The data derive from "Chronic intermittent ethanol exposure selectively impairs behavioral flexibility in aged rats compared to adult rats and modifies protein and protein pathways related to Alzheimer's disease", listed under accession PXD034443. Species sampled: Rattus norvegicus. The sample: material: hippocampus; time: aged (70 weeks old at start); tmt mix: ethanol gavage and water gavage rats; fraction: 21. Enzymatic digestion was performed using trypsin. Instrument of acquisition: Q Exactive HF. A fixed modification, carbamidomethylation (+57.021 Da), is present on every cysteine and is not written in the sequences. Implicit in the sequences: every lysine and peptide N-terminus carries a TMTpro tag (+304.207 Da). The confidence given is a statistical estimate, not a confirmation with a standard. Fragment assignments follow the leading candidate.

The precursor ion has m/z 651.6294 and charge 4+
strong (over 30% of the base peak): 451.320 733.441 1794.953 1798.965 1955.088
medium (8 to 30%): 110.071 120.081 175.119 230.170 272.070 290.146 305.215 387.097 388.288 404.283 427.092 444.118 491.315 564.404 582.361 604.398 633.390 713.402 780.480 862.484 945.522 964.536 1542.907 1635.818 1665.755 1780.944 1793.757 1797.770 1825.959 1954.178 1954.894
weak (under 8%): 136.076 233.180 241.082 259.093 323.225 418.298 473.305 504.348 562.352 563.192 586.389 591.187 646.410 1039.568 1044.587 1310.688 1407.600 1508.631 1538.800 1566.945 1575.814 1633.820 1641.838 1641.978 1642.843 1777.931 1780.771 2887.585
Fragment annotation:
451.320 y1
733.441 b4
604.398 b3
862.484 b5
305.215 cleaved tag
945.522 b6-H2O
491.315 b2
564.404 y2
780.480 y4
404.283 b1
633.390 internal AKE
586.389 b3-H2O
473.305 b2-H2O
1044.587 b7-H2O
Assignment: VSIEETVAKEEESLK (99%)
Molecular formula: C96[13C]21H198N20[15N]6O38
Calculated monoisotopic mass: 2602.4887 Da
Intensity explained: 27%
Backbone bonds with an ion: 8 of 14
Protein match: Microtubule-associated protein 2 (Map2, P15146)
Position in protein: 448-462
Organism: Rattus norvegicus
Measured neutral mass: 2602.488 Da
Residues whose order the peaks leave open: T6-E11, E12-S13